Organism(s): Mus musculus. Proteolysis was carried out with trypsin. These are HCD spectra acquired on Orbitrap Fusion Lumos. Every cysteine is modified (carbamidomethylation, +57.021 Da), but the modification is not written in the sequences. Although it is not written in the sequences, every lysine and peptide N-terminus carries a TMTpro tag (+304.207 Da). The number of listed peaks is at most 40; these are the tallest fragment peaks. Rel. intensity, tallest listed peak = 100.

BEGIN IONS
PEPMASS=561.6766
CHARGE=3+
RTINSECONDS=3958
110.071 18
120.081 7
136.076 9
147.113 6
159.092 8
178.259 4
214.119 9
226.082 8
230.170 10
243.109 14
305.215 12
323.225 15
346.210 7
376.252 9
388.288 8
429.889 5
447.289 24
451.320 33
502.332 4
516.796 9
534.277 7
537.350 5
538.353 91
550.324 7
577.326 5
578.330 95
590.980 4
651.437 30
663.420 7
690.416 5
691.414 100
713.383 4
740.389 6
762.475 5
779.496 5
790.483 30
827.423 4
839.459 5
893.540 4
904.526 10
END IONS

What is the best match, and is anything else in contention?
AAMIVNQLSK
Probability correct: 0.99

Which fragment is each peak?
y(1)+	451.320
y(2)+	538.353
y(3)+	651.437
y(4)+	779.496
y(5)+	893.540
b(1)+	376.252
b(2)+	447.289
b(3)+	578.330
b(4)+	691.414
b(5)+	790.483
b(6)+	904.526
y(4)-NH3+	762.475
a(4)+	663.420
internal VN	214.119
internal NQ	243.109
tag ion	305.215

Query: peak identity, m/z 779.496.
m/z 779.496 is y(4)+: the last 4 residues (QLSK), charge 1+.

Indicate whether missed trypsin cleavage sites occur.
None present.